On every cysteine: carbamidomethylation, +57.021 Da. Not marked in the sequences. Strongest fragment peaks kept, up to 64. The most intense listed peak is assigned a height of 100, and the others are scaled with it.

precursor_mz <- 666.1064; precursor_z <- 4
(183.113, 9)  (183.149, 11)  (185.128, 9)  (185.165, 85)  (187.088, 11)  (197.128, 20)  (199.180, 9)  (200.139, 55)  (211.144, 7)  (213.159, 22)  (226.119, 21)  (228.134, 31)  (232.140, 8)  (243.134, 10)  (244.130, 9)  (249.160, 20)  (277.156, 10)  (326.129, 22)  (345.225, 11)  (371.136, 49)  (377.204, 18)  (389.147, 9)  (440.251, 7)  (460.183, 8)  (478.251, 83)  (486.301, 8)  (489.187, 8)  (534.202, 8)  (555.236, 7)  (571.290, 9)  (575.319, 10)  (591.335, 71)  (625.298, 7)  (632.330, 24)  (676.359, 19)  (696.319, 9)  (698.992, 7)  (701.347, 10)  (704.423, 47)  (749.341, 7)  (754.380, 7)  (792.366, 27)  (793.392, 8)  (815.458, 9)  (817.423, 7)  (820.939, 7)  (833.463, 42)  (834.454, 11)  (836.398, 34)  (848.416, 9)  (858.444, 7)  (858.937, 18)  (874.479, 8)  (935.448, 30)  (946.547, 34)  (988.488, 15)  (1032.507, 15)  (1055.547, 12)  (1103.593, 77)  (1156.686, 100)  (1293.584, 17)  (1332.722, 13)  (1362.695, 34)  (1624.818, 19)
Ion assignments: {"int. PL-CO": 183.149, "a2": 185.165, "int. PV": 197.128, "int. PL": 211.144, "b2": 213.159, "int. LE": 243.134, "int. DK": 244.130, "int. GMH": 326.129, "y3": 377.204, "int. PVDK": 440.251, "y4": 478.251, "int. PVDKM": 571.290, "y5": 591.335, "b6": 701.347, "y6": 704.423, "b14-NH3++": 793.392, "y14++": 815.458, "y7": 833.463, "b7": 848.416, "b15++": 858.444, "b8": 935.448, "y8": 946.547, "b9": 1032.507, "y10": 1156.686}
Candidate: VIGMHYFSPVDKMPLLEIITTEK [near certain, 99%]
Share of listed intensity explained: 50% | Cleavages seen: 12 of 22 | Protein match: Enoyl-CoA hydratase (NEMVEDRAFT_v1g195800, A7T5A3) | Neutral mass: 2660.396 Da | Order not shown by the fragments: V1-I2, G3-Y6, V10-M13, P14-L15, T21-K23

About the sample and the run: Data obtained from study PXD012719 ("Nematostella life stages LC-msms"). The sample was sourced from Nematostella vectensis. Digestion protease: trypsin. Instrument of acquisition: Q Exactive. The software merged each recognised isotope cluster into one peak at charge 1.